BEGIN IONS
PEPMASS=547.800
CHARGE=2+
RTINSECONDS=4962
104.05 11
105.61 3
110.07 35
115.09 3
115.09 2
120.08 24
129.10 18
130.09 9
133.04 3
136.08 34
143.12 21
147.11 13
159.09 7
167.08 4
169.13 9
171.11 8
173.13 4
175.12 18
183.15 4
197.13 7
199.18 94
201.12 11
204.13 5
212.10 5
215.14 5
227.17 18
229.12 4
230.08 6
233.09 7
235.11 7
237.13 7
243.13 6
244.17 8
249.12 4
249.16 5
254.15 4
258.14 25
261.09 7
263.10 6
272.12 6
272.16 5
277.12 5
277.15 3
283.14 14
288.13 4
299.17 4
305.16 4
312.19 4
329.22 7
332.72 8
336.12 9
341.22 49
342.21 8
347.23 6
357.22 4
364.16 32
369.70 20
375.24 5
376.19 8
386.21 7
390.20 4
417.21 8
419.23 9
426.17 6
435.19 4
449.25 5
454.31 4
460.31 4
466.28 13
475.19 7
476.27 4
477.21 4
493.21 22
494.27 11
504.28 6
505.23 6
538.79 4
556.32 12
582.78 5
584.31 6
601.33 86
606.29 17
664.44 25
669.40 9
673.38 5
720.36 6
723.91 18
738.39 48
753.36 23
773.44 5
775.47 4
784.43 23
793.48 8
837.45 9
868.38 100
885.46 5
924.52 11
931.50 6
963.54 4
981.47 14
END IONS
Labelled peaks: 175.12 is y1, 375.24 is y3, 504.28 is y4, 601.33 is y5, 738.39 is y6, 369.70 is y6++, 837.45 is y7, 419.23 is y7++, 258.14 is b3, 357.22 is b4, 494.27 is b5, 720.36 is b7, 584.31 is y5-NH3, 329.22 is a4, 466.28 is a5, 538.79 is precursor-H2O++, 110.07 is immonium H
Peptide: SGLVHPELSR, 99%
Formula: C47H79N15O15
Share of listed intensity explained: 25%
Cleavages seen: 6 of 9
Protein: Very long-chain specific acyl-CoA dehydrogenase, mitochondrial (ACADVL, P49748)
Protein positions: 522-531
Measured neutral mass: 1093.585 Da
Peptide ends: one end was not made by the enzyme
Order taken from the database: S1-L3, L8-S9

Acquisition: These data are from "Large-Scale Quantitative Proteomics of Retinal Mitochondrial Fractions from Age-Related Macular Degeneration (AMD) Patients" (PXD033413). Biological source: Homo sapiens. The sample: material: retinal pigment epithelium, organelle-enriched fraction; clinical group: early AMD (Minnesota Grading System stage 2). Peptides were generated by digestion with trypsin. The peptides were measured on Orbitrap Fusion Lumos.